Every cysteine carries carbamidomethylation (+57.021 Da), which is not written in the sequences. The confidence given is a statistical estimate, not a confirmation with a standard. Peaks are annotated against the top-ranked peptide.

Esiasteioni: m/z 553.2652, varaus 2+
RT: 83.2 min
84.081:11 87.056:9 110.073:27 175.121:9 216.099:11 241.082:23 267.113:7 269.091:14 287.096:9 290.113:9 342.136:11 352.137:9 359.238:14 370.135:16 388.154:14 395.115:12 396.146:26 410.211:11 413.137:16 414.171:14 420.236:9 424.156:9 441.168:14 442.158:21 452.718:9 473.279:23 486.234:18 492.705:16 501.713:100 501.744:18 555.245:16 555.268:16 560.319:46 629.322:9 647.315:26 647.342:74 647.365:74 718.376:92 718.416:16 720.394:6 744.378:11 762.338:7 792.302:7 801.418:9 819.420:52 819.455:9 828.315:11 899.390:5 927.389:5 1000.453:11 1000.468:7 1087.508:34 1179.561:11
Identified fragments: immonium N (87.056); y1 (175.121); b3-18 (269.091); b3 (287.096); y3 (359.238); b4-18 (370.135); y8^2 (410.211); b5-18 (441.168); b5-17 (442.158); y4 (473.279); y5 (560.319); y6-18 (629.322); y6 (647.342); y7 (718.376); y8-18 (801.418); y8 (819.420)
Proposed peptide: DGNTASSNALR (confidence 99%)
Modifications: none | Formula: C42H72N16O19 | Calculated mass: 1104.5160 Da | Intensity explained: 40% | Bond coverage: 7 of 10 | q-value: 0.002 | Order not fixed by the main ion series: D1-N3, A9-L10

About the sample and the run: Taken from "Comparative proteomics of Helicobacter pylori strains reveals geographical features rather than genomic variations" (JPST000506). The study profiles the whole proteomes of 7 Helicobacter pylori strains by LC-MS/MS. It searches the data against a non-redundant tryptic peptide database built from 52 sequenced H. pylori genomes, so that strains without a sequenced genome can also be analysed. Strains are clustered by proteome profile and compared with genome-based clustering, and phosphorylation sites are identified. Sample details: organism: Helicobacter pylori. Proteins were digested with trypsin.